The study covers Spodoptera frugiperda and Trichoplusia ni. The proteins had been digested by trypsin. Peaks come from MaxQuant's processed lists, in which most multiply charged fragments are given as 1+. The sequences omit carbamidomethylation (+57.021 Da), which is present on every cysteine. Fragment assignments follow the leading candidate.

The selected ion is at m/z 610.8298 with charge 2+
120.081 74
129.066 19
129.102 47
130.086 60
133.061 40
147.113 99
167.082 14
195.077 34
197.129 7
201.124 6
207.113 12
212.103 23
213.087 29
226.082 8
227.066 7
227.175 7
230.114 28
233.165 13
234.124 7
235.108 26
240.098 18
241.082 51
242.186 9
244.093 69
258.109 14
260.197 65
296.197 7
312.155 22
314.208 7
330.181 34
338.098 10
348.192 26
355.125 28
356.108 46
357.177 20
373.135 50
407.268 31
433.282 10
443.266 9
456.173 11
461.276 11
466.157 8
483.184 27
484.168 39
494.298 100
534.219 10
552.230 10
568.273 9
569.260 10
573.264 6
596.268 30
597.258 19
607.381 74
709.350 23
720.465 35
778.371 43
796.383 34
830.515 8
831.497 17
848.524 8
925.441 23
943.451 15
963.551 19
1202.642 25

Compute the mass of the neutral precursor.
M = (m/z − 1.00728) × 2 = 1219.645 Da.

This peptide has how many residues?
10 amino acid residues.

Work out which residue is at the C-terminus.
Lysine, symbol K.

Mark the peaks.
  120.08 imm. F
  129.10 y(1)-H2O
  130.09 y(1)-NH3
  147.11 y(1)
  201.12 internal IS
  207.11 internal SF-CO
  227.18 internal II
  230.11 a(2)
  235.11 internal SF
  240.10 b(2)-H2O
  241.08 b(2)-NH3
  242.19 y(2)-H2O
  244.09 internal DQ
  258.11 b(2)
  260.20 y(2)
  296.20 internal IIS-H2O
  314.21 internal IIS
  330.18 internal ISF-H2O
  348.19 internal ISF
  355.13 b(3)-H2O
  356.11 b(3)-NH3
  357.18 internal DQI
  373.14 b(3)
  407.27 y(3)
  461.28 internal IISF
  483.18 b(4)-H2O
  484.17 b(4)-NH3
  494.30 y(4)
  596.27 b(5)-H2O
  597.26 b(5)-NH3
  607.38 y(5)
  709.35 b(6)-H2O
  720.47 y(6)
  796.38 b(7)-H2O
  830.52 y(7)-H2O
  831.50 y(7)-NH3
  848.52 y(7)
  943.45 b(8)-H2O
  963.55 y(8)

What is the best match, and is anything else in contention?
QEDQIISFIK (99%)

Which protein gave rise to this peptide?
Protein disulfide-isomerase A5 isoform X1 (LOC118263327, A0A9R0EGA2, Spodoptera frugiperda), residues 375 to 384 (not unique: other genes encoding it, 1).

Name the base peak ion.
m/z 494.298 is identified as y(4), representing the last 4 residues (SFIK), charge 1+.

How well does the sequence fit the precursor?
The mass error is +0.2 ppm, as the calculated m/z is 610.8297.

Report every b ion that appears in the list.
b2 and b3.